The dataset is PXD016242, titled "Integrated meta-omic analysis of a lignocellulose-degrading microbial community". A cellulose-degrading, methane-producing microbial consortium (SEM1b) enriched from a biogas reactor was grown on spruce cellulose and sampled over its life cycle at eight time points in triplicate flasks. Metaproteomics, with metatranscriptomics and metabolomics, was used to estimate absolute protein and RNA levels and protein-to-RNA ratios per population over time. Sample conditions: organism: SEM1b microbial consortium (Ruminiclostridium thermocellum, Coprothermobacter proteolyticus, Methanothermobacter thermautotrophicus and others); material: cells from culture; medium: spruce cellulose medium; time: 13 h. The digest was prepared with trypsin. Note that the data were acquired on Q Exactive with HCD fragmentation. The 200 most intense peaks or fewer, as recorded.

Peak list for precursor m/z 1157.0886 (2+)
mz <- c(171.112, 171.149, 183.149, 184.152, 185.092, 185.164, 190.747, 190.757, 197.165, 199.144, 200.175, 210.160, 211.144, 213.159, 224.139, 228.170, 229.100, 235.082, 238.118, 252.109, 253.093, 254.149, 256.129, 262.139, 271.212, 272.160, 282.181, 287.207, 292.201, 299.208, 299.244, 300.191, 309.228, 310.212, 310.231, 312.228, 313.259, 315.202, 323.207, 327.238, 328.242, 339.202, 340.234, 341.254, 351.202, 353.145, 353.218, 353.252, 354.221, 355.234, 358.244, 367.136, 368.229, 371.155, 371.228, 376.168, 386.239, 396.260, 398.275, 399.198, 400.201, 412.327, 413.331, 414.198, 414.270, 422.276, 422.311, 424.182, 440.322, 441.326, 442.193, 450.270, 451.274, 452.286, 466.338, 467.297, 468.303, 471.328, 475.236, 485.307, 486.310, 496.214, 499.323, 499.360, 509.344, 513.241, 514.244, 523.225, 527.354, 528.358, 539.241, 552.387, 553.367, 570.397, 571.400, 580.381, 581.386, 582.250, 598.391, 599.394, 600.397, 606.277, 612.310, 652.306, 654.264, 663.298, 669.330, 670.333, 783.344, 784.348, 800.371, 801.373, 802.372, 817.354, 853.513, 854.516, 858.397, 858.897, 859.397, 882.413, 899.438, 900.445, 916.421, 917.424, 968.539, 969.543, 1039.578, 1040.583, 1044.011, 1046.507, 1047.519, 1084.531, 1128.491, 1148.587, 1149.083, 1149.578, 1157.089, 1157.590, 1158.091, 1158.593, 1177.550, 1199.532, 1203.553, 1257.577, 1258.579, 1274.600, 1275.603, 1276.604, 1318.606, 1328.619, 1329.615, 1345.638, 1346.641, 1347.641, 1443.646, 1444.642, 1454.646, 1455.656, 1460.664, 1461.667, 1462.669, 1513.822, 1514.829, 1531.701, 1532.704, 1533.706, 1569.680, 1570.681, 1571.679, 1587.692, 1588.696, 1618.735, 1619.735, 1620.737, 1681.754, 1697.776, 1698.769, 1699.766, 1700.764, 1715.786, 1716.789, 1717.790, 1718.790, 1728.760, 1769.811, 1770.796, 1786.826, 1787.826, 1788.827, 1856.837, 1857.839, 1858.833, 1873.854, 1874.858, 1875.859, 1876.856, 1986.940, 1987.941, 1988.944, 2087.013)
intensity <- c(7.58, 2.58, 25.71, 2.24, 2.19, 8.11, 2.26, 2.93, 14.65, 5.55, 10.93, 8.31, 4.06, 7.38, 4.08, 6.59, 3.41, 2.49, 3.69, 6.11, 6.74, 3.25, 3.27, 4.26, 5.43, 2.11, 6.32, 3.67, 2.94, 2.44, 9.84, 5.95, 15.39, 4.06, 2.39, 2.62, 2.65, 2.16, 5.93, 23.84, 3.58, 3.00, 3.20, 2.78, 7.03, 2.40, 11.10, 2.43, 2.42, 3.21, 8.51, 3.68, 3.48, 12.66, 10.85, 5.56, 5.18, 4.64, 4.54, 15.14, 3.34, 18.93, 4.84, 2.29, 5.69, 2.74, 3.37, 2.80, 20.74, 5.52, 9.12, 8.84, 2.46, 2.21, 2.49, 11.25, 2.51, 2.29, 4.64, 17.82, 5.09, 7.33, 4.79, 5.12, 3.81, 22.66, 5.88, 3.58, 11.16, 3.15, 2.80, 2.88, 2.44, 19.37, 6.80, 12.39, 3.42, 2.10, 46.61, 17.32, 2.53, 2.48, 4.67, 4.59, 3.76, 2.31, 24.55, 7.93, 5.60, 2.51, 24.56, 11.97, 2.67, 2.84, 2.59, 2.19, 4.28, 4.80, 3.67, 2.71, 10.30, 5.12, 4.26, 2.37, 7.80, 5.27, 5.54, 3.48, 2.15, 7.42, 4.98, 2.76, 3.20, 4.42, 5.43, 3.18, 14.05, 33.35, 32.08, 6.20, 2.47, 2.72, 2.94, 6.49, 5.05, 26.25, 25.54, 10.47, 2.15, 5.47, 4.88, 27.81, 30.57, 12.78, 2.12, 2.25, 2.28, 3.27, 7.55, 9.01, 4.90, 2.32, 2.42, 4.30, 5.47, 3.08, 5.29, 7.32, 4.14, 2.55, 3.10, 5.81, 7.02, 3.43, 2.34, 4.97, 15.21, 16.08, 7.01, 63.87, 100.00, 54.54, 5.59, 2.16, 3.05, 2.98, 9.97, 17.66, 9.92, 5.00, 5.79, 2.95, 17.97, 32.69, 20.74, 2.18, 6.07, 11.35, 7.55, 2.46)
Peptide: KVVISAPSADAPMFVMGVNHDK
Estimated confidence: very high
Mods: none
Chemical formula: C102H165N27O30S2
Calculated monoisotopic mass: 2312.1657 Da
Precursor error: -1.3 ppm
Bond coverage: 19 of 21
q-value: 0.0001
Organism: Acetivibrio thermocellus
Fragment assignments:
ion	m/z
internal VV-CO	171.149
internal PS	185.092
internal VI-CO	185.164
internal VV	199.144
a2+	200.175
b2-H2O+	210.160
b2-NH3+	211.144
internal VI	213.159
b2+	228.170
internal PM	229.100
internal SAP-H2O	238.118
internal NH	252.109
internal HD	253.093
internal ISA-H2O	254.149
internal SAP	256.129
y2+	262.139
internal ISA	272.160
internal VIS-H2O	282.181
a3+	299.244
internal VIS	300.191
b3-H2O+	309.228
b3-NH3+	310.212
b3-H2O+ iso1	310.231
internal VVI	312.228
b3+	327.238
b3+ iso1	328.242
internal NHD	367.136
internal PSAD	371.155
internal VISA	371.228
internal PMF	376.168
y3+	399.198
y3+ iso1	400.201
a4+	412.327
a4+ iso1	413.331
b4-H2O+	422.311
b4+	440.322
b4+ iso1	441.326
internal PSADA	442.193
internal PMFV	475.236
y4-NH3+	496.214
a5+	499.360
b5-H2O+	509.344
y4+	513.241
y4+ iso1	514.244
b5+	527.354
b5+ iso1	528.358
internal PSADAP	539.241
a6+	570.397
a6+ iso1	571.400
b6-H2O+	580.381
b6-H2O+ iso1	581.386
b6+	598.391
b6+ iso1	599.394
b6+ iso2	600.397
internal PMFVM	606.277
y5+	612.310
y6-NH3+	652.306
internal PMFVMG	663.298
y6+	669.330
y6+ iso1	670.333
y7-NH3+	783.344
y7-NH3+ iso1	784.348
y7+	800.371
y7+ iso1	801.373
y7+ iso2	802.372
b9+	853.513
b9+ iso1	854.516
y16++	858.397
y16++ iso1	858.897
y16++ iso2	859.397
y8-NH3+	882.413
y8+	899.438
y8+ iso1	900.445
b10+	968.539
b10+ iso1	969.543
b11+	1039.578
b11+ iso1	1040.583
y9+	1046.507
y9+ iso1	1047.519
y21-NH3++	1084.531
p++	1157.089
p++ iso1	1157.590
p++ iso2	1158.091
p++ iso3	1158.593
y10+	1177.550
y11-NH3+	1257.577
y11-NH3+ iso1	1258.579
y11+	1274.600
y11+ iso1	1275.603
y11+ iso2	1276.604
y12-NH3+	1328.619
y12-NH3+ iso1	1329.615
y12+	1345.638
y12+ iso1	1346.641
y12+ iso2	1347.641
y13-NH3+	1443.646
y13-NH3+ iso1	1444.642
y13+	1460.664
y13+ iso1	1461.667
y13+ iso2	1462.669
y14+	1531.701
y14+ iso1	1532.704
y14+ iso2	1533.706
y15+	1618.735
y15+ iso1	1619.735
y15+ iso2	1620.737
y16-H2O+	1697.776
y16-NH3+	1698.769
y16-NH3+ iso1	1699.766
y16-NH3+ iso2	1700.764
y16+	1715.786
y16+ iso1	1716.789
y16+ iso2	1717.790
y16+ iso3	1718.790
y17-NH3+	1769.811
y17+	1786.826
y17+ iso1	1787.826
y17+ iso2	1788.827
y18-NH3+	1856.837
y18-NH3+ iso1	1857.839
y18-NH3+ iso2	1858.833
y18+	1873.854
y18+ iso1	1874.858
y18+ iso2	1875.859
y18+ iso3	1876.856
y19+	1986.940
y19+ iso1	1987.941
y19+ iso2	1988.944